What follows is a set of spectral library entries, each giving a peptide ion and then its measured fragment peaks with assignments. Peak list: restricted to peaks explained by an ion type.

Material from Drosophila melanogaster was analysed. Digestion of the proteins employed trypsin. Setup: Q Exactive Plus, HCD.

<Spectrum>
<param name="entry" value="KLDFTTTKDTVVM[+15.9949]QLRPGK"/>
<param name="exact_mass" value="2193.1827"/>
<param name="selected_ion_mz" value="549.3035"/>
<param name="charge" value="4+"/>
<mz>301.187 340.186 346.180 423.237 457.290 472.772 533.304 533.555 545.047 545.299 570.373 625.838 630.344 675.372 689.372 694.390 698.431 781.470 795.436 807.427 845.469 845.960</mz>
<RelativeIntensity>34 16 20 28 33 23 43 28 100 45 29 35 63 27 30 18 52 25 16 23 47 20</RelativeIntensity>
<annotation>"y3" "b3-NH3" "int(VVM[+15.9949])" "y7++" "y4" "y8++" "precursor-CH4SO++++" "precursor-CH4SO++++ isotope" "precursor-NH3++++" "precursor-NH3++++ isotope" "y5" "b11++" "y11++" "b12++" "y18+++" "y12++" "y6" "y7-CH4SO" "y14++" "b7" "y7" "y15++"</annotation>
</Spectrum>
Confidence: confident, 99%

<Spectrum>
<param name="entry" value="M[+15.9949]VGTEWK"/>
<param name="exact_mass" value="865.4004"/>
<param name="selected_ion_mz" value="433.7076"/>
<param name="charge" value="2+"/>
<mz>72.082 74.061 84.045 84.081 102.055 129.102 130.087 147.113 159.092 183.113 219.117 247.111 333.192 401.709 444.223 470.225 602.294 620.304 719.371</mz>
<RelativeIntensity>81 71 13 58 17 68 25 47 11 13 100 17 43 82 7 12 8 54 8</RelativeIntensity>
<annotation>"immonium V" "immonium T" "immonium E-H2O" "immonium K-NH3" "immonium E" "y1-H2O" "y1-NH3" "y1" "immonium W" "b2-CH4SO" "a2" "b2" "y2" "precursor-CH4SO++" "y3-H2O" "b5-CH4SO" "y5-H2O" "y5" "y6"</annotation>
</Spectrum>
Confidence: confident, 98%

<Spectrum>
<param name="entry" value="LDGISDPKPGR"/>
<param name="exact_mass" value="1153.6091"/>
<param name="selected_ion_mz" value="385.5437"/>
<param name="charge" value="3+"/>
<mz>84.081 86.097 112.087 143.118 158.093 171.113 175.119 201.124 226.155 229.119 258.145 277.674 286.140 329.195 373.171 378.704 463.757 512.265 521.270 554.341 756.399</mz>
<RelativeIntensity>14 100 4 12 3 5 18 12 8 9 5 36 8 26 2 11 21 4 21 25 7</RelativeIntensity>
<annotation>"immonium K-NH3" "immonium L/I" "immonium R-NH3" "int(GI-CO)" "y1-NH3" "int(GI)" "y1" "a2" "int(PK)" "b2" "a3" "y5++" "b3" "y3" "int(DGIS)" "y7++" "y9++" "y10-H2O++" "y10++" "y5" "y7"</annotation>
</Spectrum>
Confidence: confident, 99%

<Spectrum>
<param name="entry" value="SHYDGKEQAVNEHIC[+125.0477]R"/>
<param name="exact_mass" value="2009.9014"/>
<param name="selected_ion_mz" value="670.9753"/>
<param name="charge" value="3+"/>
<mz>175.119 197.104 200.103 225.098 315.166 388.162 403.176 499.718 503.189 516.260 558.258 641.966 662.306 664.973 665.301 754.869 812.378 885.407 893.913 894.414 896.406 995.477 1066.509 1194.565 1323.605</mz>
<RelativeIntensity>19 13 7 100 8 19 9 12 10 10 7 7 7 9 17 19 25 11 53 65 36 18 16 8 7</RelativeIntensity>
<annotation>"y1" "a2" "int(QA)" "b2" "int(GKE)" "b3" "y2" "b9-H2O++" "b4" "y3" "b10++" "y15+++" "y10++" "precursor-H2O+++" "precursor-NH3+++" "y12++" "y13++" "y14-NH3++" "y14++" "y14++ isotope" "y6" "y7" "y8" "y9" "y10"</annotation>
</Spectrum>
Confidence: confident, 99%

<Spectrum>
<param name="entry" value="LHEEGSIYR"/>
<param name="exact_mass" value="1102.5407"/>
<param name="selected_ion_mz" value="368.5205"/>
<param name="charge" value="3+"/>
<mz>84.045 86.097 102.055 110.072 136.076 158.092 169.595 175.119 223.156 226.137 251.150 321.156 338.182 362.518 362.852 380.192 451.267 486.731 509.236 538.299 548.246 566.258 625.293 635.279 653.288</mz>
<RelativeIntensity>3 93 4 14 8 4 3 19 4 6 17 7 100 3 3 7 26 4 3 7 2 9 3 12 10</RelativeIntensity>
<annotation>"immonium E-H2O" "immonium L/I" "immonium E" "immonium H" "immonium Y" "y1-NH3" "y2++" "y1" "a2" "y3++" "b2" "y2-NH3" "y2" "precursor-H2O+++" "precursor-H2O+++ isotope" "b3" "y3" "y8-H2O++" "b4" "y4" "b5-H2O" "b5" "a6" "b6-H2O" "b6"</annotation>
</Spectrum>
Confidence: confident, 99%